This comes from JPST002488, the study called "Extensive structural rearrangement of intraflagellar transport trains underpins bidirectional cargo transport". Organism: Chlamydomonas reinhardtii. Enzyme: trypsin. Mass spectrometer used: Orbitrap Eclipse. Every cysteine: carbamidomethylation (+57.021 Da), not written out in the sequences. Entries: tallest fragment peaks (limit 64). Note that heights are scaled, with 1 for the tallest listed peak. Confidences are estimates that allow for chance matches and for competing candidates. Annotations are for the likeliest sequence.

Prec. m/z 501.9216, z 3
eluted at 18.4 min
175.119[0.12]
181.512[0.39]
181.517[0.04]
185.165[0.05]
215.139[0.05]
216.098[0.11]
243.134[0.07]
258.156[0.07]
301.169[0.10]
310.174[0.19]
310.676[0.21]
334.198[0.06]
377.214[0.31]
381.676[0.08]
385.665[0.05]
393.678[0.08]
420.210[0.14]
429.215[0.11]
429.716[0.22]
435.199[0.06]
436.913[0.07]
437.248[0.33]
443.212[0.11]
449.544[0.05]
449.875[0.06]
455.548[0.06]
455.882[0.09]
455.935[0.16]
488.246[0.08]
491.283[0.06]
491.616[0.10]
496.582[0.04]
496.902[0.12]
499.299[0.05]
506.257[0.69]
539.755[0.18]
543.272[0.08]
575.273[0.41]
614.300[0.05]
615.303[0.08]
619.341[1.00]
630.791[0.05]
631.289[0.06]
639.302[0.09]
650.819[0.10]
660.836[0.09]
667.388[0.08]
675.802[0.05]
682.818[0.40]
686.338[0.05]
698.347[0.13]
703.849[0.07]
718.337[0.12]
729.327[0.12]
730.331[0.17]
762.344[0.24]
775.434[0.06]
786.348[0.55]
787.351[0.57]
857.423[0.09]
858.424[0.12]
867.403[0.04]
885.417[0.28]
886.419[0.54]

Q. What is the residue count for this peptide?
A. Number of residues: 14.

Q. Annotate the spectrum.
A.
y1 +R: 175.12
y3 +TT: 377.21
y4 +E: 506.26
y5 +I: 619.34
y5^2: 310.17
y7 +GV: 775.43
b2 +TR: 258.16
b6: 614.30
b7 +D: 729.33
b8 +G: 786.35
b8^2: 393.68
b9 +V: 885.42
b9^2: 443.21
y4-H2O: 488.25
y5-H2O^2: 301.17
b9-H2O: 867.40
a9: 857.42

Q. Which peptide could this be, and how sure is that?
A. TRQNGGDGVIETTR [very strong]

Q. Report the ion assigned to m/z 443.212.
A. Identity of m/z 443.212: b9^2 - the first 9 residues (TRQNGGDGV), charge 2+.

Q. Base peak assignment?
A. The identity of the m/z 619.341 peak is y5: the last 5 residues (IETTR), charge 1+.

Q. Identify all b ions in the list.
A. b2, b6, b7, b8 and b9.

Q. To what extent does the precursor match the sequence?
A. Computed m/z 501.9219, giving -0.5 ppm error.